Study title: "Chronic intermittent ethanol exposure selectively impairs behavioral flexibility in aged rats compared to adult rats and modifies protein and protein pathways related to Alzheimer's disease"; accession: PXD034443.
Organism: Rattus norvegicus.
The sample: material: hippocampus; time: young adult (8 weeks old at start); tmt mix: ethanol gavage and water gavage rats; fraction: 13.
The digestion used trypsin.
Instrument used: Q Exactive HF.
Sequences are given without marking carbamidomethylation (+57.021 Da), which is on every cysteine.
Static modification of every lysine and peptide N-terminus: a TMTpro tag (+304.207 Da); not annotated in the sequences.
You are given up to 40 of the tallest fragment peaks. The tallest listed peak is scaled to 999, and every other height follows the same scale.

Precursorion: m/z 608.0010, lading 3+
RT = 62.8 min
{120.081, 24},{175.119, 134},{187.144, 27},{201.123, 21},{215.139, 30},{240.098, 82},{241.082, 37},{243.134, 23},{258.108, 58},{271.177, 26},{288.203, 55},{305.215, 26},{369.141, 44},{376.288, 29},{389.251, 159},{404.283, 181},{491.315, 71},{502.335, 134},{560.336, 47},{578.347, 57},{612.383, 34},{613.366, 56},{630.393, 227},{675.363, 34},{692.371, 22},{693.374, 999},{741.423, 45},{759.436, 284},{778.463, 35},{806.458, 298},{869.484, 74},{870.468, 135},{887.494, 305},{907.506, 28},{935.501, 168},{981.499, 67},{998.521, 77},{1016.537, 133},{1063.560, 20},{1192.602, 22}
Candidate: VSSDLEQEQLTIR
Assignment confidence: 99%
PTMs: only the fixed ones
Cleavages seen: 12 of 12
Species: Rattus norvegicus
Neutral mass: 1820.981 Da
Order not shown by the fragments: none
Interpreted peaks: 175.119 [y(1)] | 288.203 [y(2)] | 389.251 [y(3)] | 502.335 [y(4)] | 630.393 [y(5)] | 759.436 [y(6)] | 887.494 [y(7)] | 1016.537 [y(8)] | 404.283 [b(1)] | 491.315 [b(2)] | 578.347 [b(3)] | 693.374 [b(4)] | 806.458 [b(5)] | 935.501 [b(6)] | 1063.560 [b(7)] | 1192.602 [b(8)] | 271.177 [y(2)-NH3] | 612.383 [y(5)-H2O] | 613.366 [y(5)-NH3] | 741.423 [y(6)-H2O] | 869.484 [y(7)-H2O] | 870.468 [y(7)-NH3] | 998.521 [y(8)-H2O] | 560.336 [b(3)-H2O] | 675.363 [b(4)-H2O] | 376.288 [a(1)] | 778.463 [a(5)] | 907.506 [a(6)] | 187.144 [internal LT-CO] | 215.139 [internal LT] | 240.098 [internal EQ-H2O] | 243.134 [internal LE] | 258.108 [internal EQ] | 305.215 [intact tag]